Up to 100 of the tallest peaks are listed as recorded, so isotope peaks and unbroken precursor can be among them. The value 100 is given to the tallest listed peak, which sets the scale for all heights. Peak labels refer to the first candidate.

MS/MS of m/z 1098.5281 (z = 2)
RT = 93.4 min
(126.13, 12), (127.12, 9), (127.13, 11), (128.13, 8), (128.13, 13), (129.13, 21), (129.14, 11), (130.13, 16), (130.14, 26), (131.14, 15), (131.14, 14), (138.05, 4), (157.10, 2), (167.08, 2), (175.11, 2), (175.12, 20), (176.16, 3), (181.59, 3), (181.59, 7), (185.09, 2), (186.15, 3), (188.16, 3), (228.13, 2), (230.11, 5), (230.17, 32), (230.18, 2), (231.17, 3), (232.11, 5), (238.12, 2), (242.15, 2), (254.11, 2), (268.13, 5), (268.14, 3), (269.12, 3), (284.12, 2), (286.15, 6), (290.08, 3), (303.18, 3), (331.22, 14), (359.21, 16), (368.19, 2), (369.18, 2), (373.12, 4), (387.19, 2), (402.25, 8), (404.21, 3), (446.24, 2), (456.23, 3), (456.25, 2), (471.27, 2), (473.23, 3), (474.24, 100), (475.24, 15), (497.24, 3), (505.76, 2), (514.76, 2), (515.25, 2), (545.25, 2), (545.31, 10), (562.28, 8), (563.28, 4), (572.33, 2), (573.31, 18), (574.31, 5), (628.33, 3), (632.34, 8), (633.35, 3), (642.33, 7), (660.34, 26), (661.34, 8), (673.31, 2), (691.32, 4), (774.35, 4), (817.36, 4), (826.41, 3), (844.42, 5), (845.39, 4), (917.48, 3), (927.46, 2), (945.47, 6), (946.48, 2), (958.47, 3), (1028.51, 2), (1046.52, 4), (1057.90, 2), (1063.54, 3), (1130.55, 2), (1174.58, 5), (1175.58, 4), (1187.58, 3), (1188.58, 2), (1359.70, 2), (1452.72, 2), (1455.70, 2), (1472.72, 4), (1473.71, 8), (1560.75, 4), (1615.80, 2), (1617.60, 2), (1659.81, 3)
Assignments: 175.12: y(1) | 303.18: y(2) | 562.28: y(4) | 691.32: y(5) | 359.21: b(1) | 474.24: b(2) | 573.31: b(3) | 660.34: b(4) | 844.42: b(6) | 945.47: b(7) | 1046.52: b(8) | 1174.58: b(9) | 286.15: y(2)-NH3 | 545.25: y(4)-NH3 | 673.31: y(5)-H2O | 774.35: y(6)-CH4SO | 845.39: y(7)-CH4SO | 958.47: y(8)-CH4SO | 1187.58: y(10)-CH4SO | 1472.72: y(13)-CH4SO | 456.23: b(2)-H2O | 642.33: b(4)-H2O | 826.41: b(6)-H2O | 927.46: b(7)-H2O | 1028.51: b(8)-H2O | 331.22: a(1) | 446.24: a(2) | 545.31: a(3) | 632.34: a(4) | 917.48: a(7) | 157.10: int. SP-CO | 167.08: int. SP-H2O | 185.09: int. SP | 228.13: int. VQ | 230.11: int. TQ | 242.15: int. QL | 290.08: int. EC(cam) | 387.19: int. PSTT | 515.25: int. PSTTQ | 628.33: int. PSTTQL | 230.17: tag ion | 126.13: tag reporter | 127.12: tag reporter | 127.13: tag reporter | 128.13: tag reporter | 128.13: tag reporter | 129.13: tag reporter | 129.14: tag reporter | 130.13: tag reporter | 130.14: tag reporter | 131.14: tag reporter | 131.14: tag reporter | 231.17: tag ion isotope | 475.24: b(2) isotope | 563.28: y(4) isotope | 574.31: b(3) isotope | 633.35: a(4) isotope | 661.34: b(4) isotope | 946.48: b(7) isotope | 1175.58: b(9) isotope | 1188.58: y(10)-CH4SO isotope
Sequence: (tmt)-EDVSPSTTQLAM(ox)EC(cam)VQR - secure, 99%
Mods: a TMT 6/10/11-plex tag on the N-terminus, oxidation on M12 and carbamidomethylation on C14 | Chemical formula: C86[13C]4H151N24[15N]O34S2 | Precursor error: +0.7 ppm | Matched intensity: 82% | Backbone bonds with an ion: 12 of 16 | Observed mass: 2195.042 Da | Order taken from the database: P5-S6, L10-M12, C14-V15

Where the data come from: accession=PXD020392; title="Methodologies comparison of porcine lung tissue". The material is from Sus scrofa domesticus. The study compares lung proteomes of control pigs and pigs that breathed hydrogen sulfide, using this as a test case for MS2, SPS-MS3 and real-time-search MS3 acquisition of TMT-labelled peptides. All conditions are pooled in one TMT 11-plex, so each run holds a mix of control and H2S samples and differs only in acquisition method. The digest was prepared with trypsin. MS instrument: Orbitrap Fusion Lumos | fragmentation: HCD.